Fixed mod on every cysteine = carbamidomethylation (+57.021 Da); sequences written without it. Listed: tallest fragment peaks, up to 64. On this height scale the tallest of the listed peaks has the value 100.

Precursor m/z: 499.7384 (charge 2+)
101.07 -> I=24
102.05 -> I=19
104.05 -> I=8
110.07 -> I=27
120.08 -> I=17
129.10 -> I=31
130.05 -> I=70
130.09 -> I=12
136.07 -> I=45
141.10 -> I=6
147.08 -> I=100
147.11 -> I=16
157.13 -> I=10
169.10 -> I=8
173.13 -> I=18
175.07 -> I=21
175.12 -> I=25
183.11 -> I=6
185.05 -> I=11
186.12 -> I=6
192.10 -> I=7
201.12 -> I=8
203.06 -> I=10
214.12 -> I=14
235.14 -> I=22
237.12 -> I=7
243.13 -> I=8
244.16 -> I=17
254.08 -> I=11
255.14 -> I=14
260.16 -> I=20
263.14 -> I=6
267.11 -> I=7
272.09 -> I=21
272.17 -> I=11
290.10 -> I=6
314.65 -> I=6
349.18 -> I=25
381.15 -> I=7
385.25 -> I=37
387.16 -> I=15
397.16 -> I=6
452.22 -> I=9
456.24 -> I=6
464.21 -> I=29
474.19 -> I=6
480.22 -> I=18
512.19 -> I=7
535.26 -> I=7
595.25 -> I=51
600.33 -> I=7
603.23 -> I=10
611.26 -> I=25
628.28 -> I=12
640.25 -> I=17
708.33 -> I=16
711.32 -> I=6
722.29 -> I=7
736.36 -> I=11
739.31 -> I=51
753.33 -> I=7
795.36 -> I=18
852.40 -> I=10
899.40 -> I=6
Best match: VNEHMQLQ
Match confidence: confident
Lower-ranked matches: none in contention
Molecular formula: C41H67N13O14S
Precursor mass error: -2.9 ppm
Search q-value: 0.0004
Protein match: Rootletin-like isoform X1 (LOC116290534, A0A6P8HCS5)
Position in protein: 412-419
Neutral mass: 997.462 Da
Order not shown by the fragments: E3-H4
Matched peaks: 101.07 is Q immonium; 102.05 is E immonium; 104.05 is M immonium; 110.07 is H immonium; 130.05 is y1-NH3; 147.08 is y1; 186.12 is a2; 214.12 is b2; 243.13 is y2-NH3; 260.16 is y2; 381.15 is int(NEH); 397.16 is int(HMQ); 452.22 is a4; 480.22 is b4; 512.19 is int(NEHM); 611.26 is b5; 711.32 is a6; 722.29 is b6-NH3; 739.31 is b6; 852.40 is b7; 899.40 is y7

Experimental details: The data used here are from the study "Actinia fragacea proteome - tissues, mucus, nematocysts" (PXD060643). The biological material was derived from Actinia fragacea. The proteins had been digested by trypsin. Note that the data were acquired on Q Exactive HF with HCD fragmentation.